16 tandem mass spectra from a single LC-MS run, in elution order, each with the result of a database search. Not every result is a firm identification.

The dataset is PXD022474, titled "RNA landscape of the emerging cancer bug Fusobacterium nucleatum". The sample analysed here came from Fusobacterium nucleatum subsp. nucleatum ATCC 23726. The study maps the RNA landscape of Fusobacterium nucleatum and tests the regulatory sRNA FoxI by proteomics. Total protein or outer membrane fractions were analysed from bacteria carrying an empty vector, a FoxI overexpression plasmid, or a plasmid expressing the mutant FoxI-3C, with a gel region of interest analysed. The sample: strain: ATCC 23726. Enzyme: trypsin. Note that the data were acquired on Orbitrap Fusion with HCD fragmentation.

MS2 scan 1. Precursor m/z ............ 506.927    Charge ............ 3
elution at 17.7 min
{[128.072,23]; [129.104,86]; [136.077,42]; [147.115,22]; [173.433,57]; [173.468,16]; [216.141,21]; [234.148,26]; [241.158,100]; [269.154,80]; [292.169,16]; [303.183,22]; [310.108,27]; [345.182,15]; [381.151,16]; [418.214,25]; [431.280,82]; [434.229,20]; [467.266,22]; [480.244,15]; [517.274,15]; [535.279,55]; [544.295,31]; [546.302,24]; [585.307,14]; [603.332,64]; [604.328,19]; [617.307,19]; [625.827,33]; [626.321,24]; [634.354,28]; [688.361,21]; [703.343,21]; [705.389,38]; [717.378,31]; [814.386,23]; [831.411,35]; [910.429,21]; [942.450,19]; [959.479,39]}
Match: [Delta:H(2)C(2)]-LEYKQNNGDAGRK (fairly confident, 85%) / none of these (doubtful, 15%)
Modified residues: an acetaldehyde adduct on the N-terminus
Intensity explained: 67%
Protein's organism: Fusobacterium nucleatum
What each peak is:
mz,ion
129.104,y1-H2O+
136.077,immonium Y
147.115,y1+
216.141,y4++
241.158,a2+
269.154,b2+
292.169,internal YK
431.280,y4+
480.244,y9++
535.279,y10-H2O++
544.295,y10++
546.302,y5+
585.307,y6-H2O+
603.332,y6+
617.307,y11-NH3++
625.827,y11++
688.361,b5+
717.378,y7+
814.386,y8-NH3+
831.411,y8+
942.450,y9-NH3+
959.479,y9+

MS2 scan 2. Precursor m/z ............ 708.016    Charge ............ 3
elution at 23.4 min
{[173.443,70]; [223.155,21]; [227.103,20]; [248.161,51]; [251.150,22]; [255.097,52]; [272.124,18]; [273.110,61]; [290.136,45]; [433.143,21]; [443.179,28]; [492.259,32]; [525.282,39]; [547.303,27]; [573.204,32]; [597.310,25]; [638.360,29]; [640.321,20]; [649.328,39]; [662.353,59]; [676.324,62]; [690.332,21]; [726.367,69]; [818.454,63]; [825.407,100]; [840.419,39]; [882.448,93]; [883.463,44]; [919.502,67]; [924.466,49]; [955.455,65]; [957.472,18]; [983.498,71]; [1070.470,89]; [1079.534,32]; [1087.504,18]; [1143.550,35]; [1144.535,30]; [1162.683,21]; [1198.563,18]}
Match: [Delta:H(2)C(2)]-VRQDISDDDKVYDGEITK (tentative, 55%) / none of these (tentative, 45%)
What each peak is:
mz,ion
248.161,y2+
525.282,b4+
547.303,y5+
638.360,b5+
640.321,b11-H2O++
649.328,b11++
690.332,y12-H2O++
825.407,y7+
840.419,b7+
924.466,y8+
955.455,b8+
1070.470,b9+
1198.563,b10+

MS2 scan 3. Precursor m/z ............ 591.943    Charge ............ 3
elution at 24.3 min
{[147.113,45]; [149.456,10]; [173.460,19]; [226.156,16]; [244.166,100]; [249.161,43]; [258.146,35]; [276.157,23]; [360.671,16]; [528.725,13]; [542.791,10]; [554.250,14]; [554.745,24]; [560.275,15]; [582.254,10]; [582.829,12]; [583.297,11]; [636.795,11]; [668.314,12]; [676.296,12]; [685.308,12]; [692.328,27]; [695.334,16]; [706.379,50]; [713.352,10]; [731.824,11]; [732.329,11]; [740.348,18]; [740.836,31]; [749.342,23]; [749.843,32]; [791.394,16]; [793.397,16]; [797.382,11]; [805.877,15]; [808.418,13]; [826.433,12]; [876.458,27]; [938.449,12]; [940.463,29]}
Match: YINSIHNLDFKDEK with a calcium ion in place of two protons (+37.947 Da); the site is not settled (tentative, 40%) / none of these (tentative, 60%)
What each peak is:
mz,ion
147.113,y1+
249.161,a2+
258.146,y2-H2O+
276.157,y2+
554.745,b9++
692.328,b11++
740.348,y12-H2O++
740.836,b12-H2O++
749.342,y12++
749.843,b12++
797.382,y13-NH3++
805.877,y13++

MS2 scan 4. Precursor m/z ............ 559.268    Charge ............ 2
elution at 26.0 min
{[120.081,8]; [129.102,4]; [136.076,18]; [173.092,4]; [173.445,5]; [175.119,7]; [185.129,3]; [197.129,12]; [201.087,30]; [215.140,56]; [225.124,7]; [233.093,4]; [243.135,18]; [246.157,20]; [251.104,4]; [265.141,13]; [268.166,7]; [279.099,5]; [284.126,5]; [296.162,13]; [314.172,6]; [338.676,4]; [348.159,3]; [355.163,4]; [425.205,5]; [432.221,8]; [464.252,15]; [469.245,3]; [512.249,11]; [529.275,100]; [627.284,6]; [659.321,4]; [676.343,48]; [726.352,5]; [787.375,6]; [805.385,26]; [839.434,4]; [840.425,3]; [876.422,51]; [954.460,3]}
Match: YDIVM[Dioxidation]PGYK (tentative, 40%) / none of these (tentative, 60%)
What each peak is:
mz,ion
129.102,y1-H2O+
136.076,immonium Y
251.104,a2+
279.099,b2+
355.163,y6-NH3++
464.252,y4+
627.284,y5+
726.352,y6+
839.434,y7+
954.460,y8+

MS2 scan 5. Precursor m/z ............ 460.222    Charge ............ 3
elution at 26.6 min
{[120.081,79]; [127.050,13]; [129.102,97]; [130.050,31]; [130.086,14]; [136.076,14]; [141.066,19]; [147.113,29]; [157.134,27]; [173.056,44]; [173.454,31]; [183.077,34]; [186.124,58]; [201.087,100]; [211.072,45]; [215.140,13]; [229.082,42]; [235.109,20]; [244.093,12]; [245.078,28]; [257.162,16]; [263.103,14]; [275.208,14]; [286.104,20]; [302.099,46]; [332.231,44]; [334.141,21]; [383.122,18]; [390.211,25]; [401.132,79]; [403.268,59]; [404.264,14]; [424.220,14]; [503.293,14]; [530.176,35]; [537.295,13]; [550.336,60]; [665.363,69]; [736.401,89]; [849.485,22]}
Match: [Acetyl]-DAGDELADFAGKK (fairly confident, 90%)
Modified residues: acetylation on the N-terminus
Intensity explained: 84%
Protein's organism: Fusobacterium nucleatum
What each peak is:
mz,ion
120.081,immonium F
129.102,y1-H2O+
130.050,a1+
130.086,y1-NH3+
147.113,y1+
173.056,internal GD
186.124,internal GK
201.087,a2+
211.072,b2-H2O+
229.082,b2+
235.109,internal DF-CO
244.093,internal AGD
245.078,internal DE
257.162,internal AGK
263.103,internal DF
275.208,y2+
286.104,b3+
302.099,internal GDE
332.231,y3+
334.141,internal ADF
383.122,b4-H2O+
401.132,b4+
403.268,y4+
530.176,b5+
550.336,y5+
665.363,y6+
736.401,y7+
849.485,y8+

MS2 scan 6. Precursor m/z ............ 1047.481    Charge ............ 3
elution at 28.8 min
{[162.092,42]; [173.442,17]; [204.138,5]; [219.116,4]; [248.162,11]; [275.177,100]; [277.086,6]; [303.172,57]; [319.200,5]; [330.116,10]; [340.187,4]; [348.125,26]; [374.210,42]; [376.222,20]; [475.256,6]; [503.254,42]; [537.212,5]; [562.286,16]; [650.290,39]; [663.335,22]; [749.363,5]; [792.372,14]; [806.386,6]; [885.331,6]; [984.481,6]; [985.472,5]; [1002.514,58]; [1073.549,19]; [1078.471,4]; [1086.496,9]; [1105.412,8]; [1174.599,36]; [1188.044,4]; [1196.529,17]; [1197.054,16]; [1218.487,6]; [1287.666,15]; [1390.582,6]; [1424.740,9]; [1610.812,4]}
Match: [Delta:H(2)C(2)]-IYAEM[Oxidation]VGYGETC[Carbamidomethyl]DANHITAPIETGEGATK (fairly confident, 90%)
Modified residues: an acetaldehyde adduct on the N-terminus, oxidation on M5 and carbamidomethylation on C12
Intensity explained: 80%
Protein's organism: Fusobacterium nucleatum
What each peak is:
mz,ion
248.162,y2+
275.177,a2+
277.086,internal EM[Oxidation]
303.172,b2+
319.200,y3+
330.116,internal AEM[Oxidation]-H2O
340.187,internal PIE
348.125,internal AEM[Oxidation]
374.210,b3+
376.222,y4+
475.256,a4+
503.254,b4+
562.286,y6+
650.290,b5+
663.335,y7+
749.363,b6+
792.372,y8+
806.386,b7+
1002.514,y10+
1073.549,y11+
1086.496,y21++
1174.599,y12+
1188.044,y23-NH3++
1196.529,y23++
1424.740,y14+

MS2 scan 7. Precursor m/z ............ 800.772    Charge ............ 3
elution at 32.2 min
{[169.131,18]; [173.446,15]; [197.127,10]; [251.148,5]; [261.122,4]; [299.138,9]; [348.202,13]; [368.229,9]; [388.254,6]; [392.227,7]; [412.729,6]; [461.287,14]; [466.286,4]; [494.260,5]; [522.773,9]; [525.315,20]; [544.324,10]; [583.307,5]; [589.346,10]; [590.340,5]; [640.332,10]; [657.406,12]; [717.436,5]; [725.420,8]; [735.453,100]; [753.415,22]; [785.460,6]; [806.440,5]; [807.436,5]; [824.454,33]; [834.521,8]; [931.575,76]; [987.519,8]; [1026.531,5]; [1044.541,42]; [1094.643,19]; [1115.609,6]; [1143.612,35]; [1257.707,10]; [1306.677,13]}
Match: [Delta:H(2)C(2)]-KLDEAGIAYGVYYPVPLHLQK (leaning, 65%) / none of these (doubtful, 35%)
What each peak is:
mz,ion
251.148,internal LH
261.122,internal YP
348.202,internal PLH
368.229,y6++
388.254,y3+
412.729,b8++
461.287,internal PLHL
466.286,y8++
494.260,b9++
522.773,b10++
525.315,y4+
544.324,internal PVPLH
583.307,b5+
589.346,internal PLHLQ
640.332,b6+
657.406,internal PVPLHL
725.420,a7+
735.453,y6+
753.415,b7+
806.440,b8-H2O+
807.436,b8-NH3+
824.454,b8+
834.521,y7+
931.575,y8+
987.519,b9+
1026.531,b10-H2O+
1044.541,b10+
1094.643,y9+
1115.609,a11+
1143.612,b11+
1257.707,y10+
1306.677,b12+

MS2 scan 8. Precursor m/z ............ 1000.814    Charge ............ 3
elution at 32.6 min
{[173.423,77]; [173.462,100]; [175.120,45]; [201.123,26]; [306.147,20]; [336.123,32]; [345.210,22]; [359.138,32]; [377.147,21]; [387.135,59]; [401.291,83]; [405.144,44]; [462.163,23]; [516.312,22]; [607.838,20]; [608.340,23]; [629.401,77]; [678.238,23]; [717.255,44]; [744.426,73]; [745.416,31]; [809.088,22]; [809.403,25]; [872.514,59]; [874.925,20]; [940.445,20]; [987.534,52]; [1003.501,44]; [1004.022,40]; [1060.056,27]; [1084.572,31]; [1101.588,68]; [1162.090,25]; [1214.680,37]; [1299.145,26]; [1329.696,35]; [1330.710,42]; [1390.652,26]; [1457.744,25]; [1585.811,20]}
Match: GN[Ammonia-loss]SYGDTGFIKEYQQDLNDKDLDIIR (leaning, 70%) / none of these (doubtful, 30%)
What each peak is:
mz,ion
175.120,y1+
306.147,internal TGF
377.147,a4+
387.135,b4-H2O+
401.291,y3+
405.144,b4+
462.163,b5+
516.312,y4+
607.838,y10++
608.340,y10++ isotope
629.401,y5+
678.238,b7+
717.255,b8-H2O+
744.426,y6+
872.514,y7+
987.534,y8+
1003.501,y16++
1060.056,y17++
1084.572,y9-NH3+
1101.588,y9+
1162.090,y19++
1214.680,y10+
1329.696,y11+
1330.710,y11+ isotope
1457.744,y12+
1585.811,y13+

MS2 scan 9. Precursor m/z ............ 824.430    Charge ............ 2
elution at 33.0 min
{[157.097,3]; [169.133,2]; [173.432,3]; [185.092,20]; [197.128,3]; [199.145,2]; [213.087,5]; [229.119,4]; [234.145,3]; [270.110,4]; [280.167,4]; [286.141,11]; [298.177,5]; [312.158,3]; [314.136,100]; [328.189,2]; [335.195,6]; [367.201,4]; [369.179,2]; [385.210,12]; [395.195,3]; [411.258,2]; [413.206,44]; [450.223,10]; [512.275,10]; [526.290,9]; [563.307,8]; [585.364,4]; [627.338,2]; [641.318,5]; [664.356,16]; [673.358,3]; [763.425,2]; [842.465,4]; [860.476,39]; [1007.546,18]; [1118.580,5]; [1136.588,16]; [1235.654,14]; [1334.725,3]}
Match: [Delta:H(2)C(2)]-TGEVVEFPVTLDTSK (fairly confident, 90%)
Modified residues: an acetaldehyde adduct on the N-terminus
Intensity explained: 93%
Protein's organism: Fusobacterium nucleatum
What each peak is:
mz,ion
157.097,a2+
169.133,internal PV-CO
185.092,b2+
197.128,internal PV
199.145,internal VV
229.119,internal EV
234.145,y2+
280.167,internal PVT-H2O
286.141,a3+
298.177,internal PVT
314.136,b3+
328.189,internal EVV
335.195,y3+
385.210,a4+
395.195,b4-H2O+
413.206,b4+
450.223,y4+
512.275,b5+
526.290,internal PVTLD
563.307,y5+
627.338,internal PVTLDT
641.318,b6+
664.356,y6+
763.425,y7+
842.465,y8-H2O+
860.476,y8+
1007.546,y9+
1118.580,y10-H2O+
1136.588,y10+
1235.654,y11+
1334.725,y12+

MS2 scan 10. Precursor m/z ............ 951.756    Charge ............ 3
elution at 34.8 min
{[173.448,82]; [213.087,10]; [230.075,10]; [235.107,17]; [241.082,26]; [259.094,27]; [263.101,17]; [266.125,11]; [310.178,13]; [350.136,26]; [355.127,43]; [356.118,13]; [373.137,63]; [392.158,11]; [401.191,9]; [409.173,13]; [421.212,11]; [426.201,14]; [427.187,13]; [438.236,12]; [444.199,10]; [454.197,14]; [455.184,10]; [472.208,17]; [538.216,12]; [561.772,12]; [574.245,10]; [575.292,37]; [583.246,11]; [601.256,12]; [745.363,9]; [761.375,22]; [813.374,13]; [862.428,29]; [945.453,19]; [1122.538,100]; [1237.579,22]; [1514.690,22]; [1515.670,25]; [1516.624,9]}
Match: [Carbamyl]-TNNVELSFDFEGGYDPYTWHQYK (doubtful, 25%) / none of these (leaning, 75%)
What each peak is:
mz,ion
213.087,internal DP
235.107,internal SF
263.101,internal FD
266.125,internal HQ
310.178,y2+
350.136,internal SFD
356.118,b3-NH3+
421.212,y3-NH3+
438.236,y3+
454.197,b4-H2O+
455.184,b4-NH3+
472.208,b4+
561.772,y8++
575.292,y4+
583.246,b5-H2O+
601.256,b5+
761.375,y5+
813.374,internal PYTWHQ
862.428,y6+
1122.538,y8+
1237.579,y9+
1514.690,y12+

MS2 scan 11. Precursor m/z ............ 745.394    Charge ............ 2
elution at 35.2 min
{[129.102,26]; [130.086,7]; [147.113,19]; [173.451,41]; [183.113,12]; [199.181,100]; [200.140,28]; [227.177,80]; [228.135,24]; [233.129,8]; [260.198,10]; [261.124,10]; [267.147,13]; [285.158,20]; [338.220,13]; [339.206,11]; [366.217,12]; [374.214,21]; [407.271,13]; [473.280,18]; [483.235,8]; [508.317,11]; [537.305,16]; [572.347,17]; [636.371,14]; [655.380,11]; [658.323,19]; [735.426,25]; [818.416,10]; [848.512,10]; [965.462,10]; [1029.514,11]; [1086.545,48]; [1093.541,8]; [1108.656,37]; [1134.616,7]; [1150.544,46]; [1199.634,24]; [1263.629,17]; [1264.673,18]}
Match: ILIGGAM[Oxidation]M[Dioxidation]FTFLK (fairly confident, 90%)
Modified residues: oxidation on M7 and dioxidation on M8
Intensity explained: 53%
Protein's organism: Fusobacterium nucleatum
What each peak is:
mz,ion
129.102,y1-H2O+
130.086,y1-NH3+
147.113,y1+
199.181,a2+
227.177,b2+
228.135,internal IGG
260.198,y2+
407.271,y3+
483.235,y7++
508.317,y4+
655.380,y5+
818.416,y6+
965.462,y7+
1029.514,y9-CH4SO+
1086.545,y10-CH4SO+
1150.544,y10+
1263.629,y11+

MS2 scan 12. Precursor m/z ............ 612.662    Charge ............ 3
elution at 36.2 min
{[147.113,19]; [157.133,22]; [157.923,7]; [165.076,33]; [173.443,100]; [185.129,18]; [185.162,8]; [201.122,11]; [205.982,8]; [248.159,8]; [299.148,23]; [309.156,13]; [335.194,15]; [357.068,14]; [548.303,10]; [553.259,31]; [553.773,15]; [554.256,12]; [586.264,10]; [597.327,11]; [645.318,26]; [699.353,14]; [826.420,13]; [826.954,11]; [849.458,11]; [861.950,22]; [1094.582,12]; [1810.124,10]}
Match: LAEESIVPLDIAIVSTK plus a calcium ion in place of two protons (+37.947 Da), site not determined (tentative, 40%) / none of these (tentative, 60%)
What each peak is:
mz,ion
147.113,y1+
157.133,a2+
185.129,b2+
248.159,y2+
335.194,y3+
597.327,y11++
826.420,y15++
861.950,y16++
1094.582,y10+

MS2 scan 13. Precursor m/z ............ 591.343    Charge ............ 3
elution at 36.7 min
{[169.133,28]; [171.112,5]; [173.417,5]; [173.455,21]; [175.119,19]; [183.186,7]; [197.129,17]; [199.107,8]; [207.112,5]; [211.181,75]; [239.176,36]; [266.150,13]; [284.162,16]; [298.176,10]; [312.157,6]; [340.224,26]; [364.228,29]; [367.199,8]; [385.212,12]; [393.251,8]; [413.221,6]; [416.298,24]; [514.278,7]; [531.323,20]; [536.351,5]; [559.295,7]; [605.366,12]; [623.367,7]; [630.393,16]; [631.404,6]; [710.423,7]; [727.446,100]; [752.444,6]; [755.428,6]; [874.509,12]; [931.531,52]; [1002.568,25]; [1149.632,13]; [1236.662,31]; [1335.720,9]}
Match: [Delta:H(2)C(2)]-VITPVSFAGFPVDLKR (fairly confident, 85%) / none of these (doubtful, 15%)
Modified residues: an acetaldehyde adduct on the N-terminus
Intensity explained: 87%
Protein's organism: Fusobacterium nucleatum
What each peak is:
mz,ion
169.133,internal PV-CO
171.112,internal TP-CO
175.119,y1+
197.129,internal PV
199.107,internal TP
211.181,a2+
239.176,b2+
266.150,internal PVS-H2O
284.162,internal PVS
298.176,internal TPV
312.157,internal PVD
340.224,b3+
364.228,y6++
416.298,y3+
531.323,y4+
536.351,b5+
605.366,b6-H2O+
623.367,b6+
630.393,y5+
710.423,y6-NH3+
727.446,y6+
752.444,b7-H2O+
874.509,y7+
931.531,y8+
1002.568,y9+
1149.632,y10+
1236.662,y11+
1335.720,y12+

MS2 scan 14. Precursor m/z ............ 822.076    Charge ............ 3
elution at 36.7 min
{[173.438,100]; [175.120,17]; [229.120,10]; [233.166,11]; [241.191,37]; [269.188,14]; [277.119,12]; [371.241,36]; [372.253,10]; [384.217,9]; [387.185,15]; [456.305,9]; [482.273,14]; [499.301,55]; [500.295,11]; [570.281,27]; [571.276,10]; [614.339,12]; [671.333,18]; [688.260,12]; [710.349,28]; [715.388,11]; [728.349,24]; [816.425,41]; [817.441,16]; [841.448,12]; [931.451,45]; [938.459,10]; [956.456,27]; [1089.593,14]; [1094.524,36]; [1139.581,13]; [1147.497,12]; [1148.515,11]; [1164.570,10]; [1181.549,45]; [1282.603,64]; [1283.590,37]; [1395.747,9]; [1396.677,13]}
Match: [Acetyl]-LIDGETGIDLITSYDTTDQPVR (leaning, 80%) / none of these (doubtful, 20%)
What each peak is:
mz,ion
175.120,y1+
229.120,internal ID
241.191,a2+
269.188,b2+
371.241,y3+
384.217,b3+
482.273,y4-NH3+
499.301,y4+
570.281,b5+
614.339,y5+
671.333,b6+
710.349,b7-H2O+
715.388,y6+
728.349,b7+
816.425,y7+
841.448,b8+
931.451,y8+
938.459,b9-H2O+
956.456,b9+
1094.524,y9+
1181.549,y10+
1282.603,y11+

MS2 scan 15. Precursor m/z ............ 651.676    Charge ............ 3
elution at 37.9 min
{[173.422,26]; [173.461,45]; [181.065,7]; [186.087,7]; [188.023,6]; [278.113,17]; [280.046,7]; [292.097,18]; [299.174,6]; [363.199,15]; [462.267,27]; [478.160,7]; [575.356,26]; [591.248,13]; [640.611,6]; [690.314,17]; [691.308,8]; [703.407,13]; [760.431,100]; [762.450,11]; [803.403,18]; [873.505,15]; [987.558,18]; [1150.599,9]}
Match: M[Dioxidation]QADLVLYNIGQLVTSR (fairly confident, 90%)
Modified residues: dioxidation on M1
Intensity explained: 72%
Protein's organism: Fusobacterium nucleatum
What each peak is:
mz,ion
186.087,internal GQ
278.113,internal YN
292.097,b2+
299.174,internal IGQ
363.199,y3+
462.267,y4+
478.160,b4+
575.356,y5+
591.248,b5+
690.314,b6+
703.407,y6+
760.431,y7+
803.403,b7+
873.505,y8+
987.558,y9+

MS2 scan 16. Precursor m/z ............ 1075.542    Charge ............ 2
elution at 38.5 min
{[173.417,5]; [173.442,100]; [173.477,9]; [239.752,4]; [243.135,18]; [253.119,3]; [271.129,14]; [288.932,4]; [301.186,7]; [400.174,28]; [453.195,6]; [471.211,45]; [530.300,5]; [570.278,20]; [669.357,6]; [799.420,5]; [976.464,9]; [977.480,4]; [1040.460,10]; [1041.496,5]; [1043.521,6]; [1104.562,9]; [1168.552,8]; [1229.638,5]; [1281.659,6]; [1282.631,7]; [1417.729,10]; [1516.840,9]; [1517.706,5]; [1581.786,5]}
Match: [Acetyl]-DIEAVVEALKSEFM[Oxidation]TQGPK (fairly confident, 85%) / none of these (doubtful, 15%)
Modified residues: acetylation on the N-terminus and oxidation on M14
Intensity explained: 50%
Protein's organism: Fusobacterium nucleatum
What each peak is:
mz,ion
243.135,a2+
253.119,b2-H2O+
271.129,b2+
301.186,y3+
400.174,b3+
453.195,b4-H2O+
471.211,b4+
530.300,y5+
570.278,b5+
669.357,b6+
1040.460,y9+
1168.552,y10+
1281.659,y11+
1417.729,y13-CH4SO+